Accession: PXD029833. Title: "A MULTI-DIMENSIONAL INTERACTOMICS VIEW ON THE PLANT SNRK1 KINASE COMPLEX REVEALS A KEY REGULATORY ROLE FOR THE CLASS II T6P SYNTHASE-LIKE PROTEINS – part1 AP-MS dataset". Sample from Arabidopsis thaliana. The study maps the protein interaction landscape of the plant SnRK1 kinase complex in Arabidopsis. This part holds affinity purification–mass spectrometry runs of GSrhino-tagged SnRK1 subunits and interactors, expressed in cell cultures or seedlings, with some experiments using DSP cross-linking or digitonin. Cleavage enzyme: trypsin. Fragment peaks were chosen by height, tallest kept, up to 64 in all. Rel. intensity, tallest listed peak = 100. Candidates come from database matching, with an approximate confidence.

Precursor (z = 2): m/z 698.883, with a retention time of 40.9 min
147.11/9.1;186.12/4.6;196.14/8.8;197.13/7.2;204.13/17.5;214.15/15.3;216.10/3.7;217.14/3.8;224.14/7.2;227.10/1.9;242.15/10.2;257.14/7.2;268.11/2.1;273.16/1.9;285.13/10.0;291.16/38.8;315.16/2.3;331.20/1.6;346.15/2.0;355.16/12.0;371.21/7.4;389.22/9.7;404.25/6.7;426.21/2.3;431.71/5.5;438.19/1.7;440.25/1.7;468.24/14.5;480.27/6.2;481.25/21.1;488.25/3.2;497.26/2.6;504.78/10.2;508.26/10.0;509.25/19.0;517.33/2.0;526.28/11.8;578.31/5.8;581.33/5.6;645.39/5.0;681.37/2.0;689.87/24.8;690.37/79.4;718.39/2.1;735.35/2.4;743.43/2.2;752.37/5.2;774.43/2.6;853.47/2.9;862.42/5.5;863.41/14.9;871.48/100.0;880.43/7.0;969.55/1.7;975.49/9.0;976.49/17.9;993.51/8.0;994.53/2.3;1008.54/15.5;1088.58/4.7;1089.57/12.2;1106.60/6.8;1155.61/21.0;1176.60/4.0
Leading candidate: QLFHPEQLISGK
Confidence: very strong, 99%
Not ruled out: none found
Modifications: none
Theoretical neutral mass: 1395.7510 Da
Explained intensity: 89%
Cleavages seen: 10 of 11
Observed mass: 1395.751 Da
Residues the ladder does not order: Q1-L2
Explained peaks:
147.11/9.1 y1+;186.12/4.6 y2-H2O+;196.14/8.8 ?;197.13/7.2 ?;204.13/17.5 y2+;214.15/15.3 a2+;216.10/3.7 ?;217.14/3.8 ?;224.14/7.2 b2-H2O+;227.10/1.9 internal PE;242.15/10.2 b2+;257.14/7.2 internal FH-CO;268.11/2.1 ?;273.16/1.9 y3-H2O+;285.13/10.0 internal FH;291.16/38.8 y3+;315.16/2.3 ?;331.20/1.6 ?;346.15/2.0 ?;355.16/12.0 internal PEQ;371.21/7.4 b3-H2O+;389.22/9.7 b3+;404.25/6.7 y4+;426.21/2.3 ?;431.71/5.5 b7-H2O++;438.19/1.7 ?;440.25/1.7 ?;468.24/14.5 internal PEQL;480.27/6.2 ?;481.25/21.1 ?;488.25/3.2 b8-H2O++;497.26/2.6 b8++;504.78/10.2 y9++;508.26/10.0 b4-H2O+;509.25/19.0 b4-NH3+;517.33/2.0 y5+;526.28/11.8 b4+;578.31/5.8 y10++;581.33/5.6 internal PEQLI;645.39/5.0 y6+;681.37/2.0 ?;689.87/24.8 precursor-H2O++;690.37/79.4 precursor-NH3++;718.39/2.1 ?;735.35/2.4 b6-NH3+;743.43/2.2 ?;752.37/5.2 b6+;774.43/2.6 y7+;853.47/2.9 y8-H2O+;862.42/5.5 b7-H2O+;863.41/14.9 b7-NH3+;871.48/100.0 y8+;880.43/7.0 b7+;969.55/1.7 ?;975.49/9.0 b8-H2O+;976.49/17.9 b8-NH3+;993.51/8.0 b8+;994.53/2.3 ?;1008.54/15.5 y9+;1088.58/4.7 b9-H2O+;1089.57/12.2 b9-NH3+;1106.60/6.8 b9+;1155.61/21.0 y10+;1176.60/4.0 b10-NH3+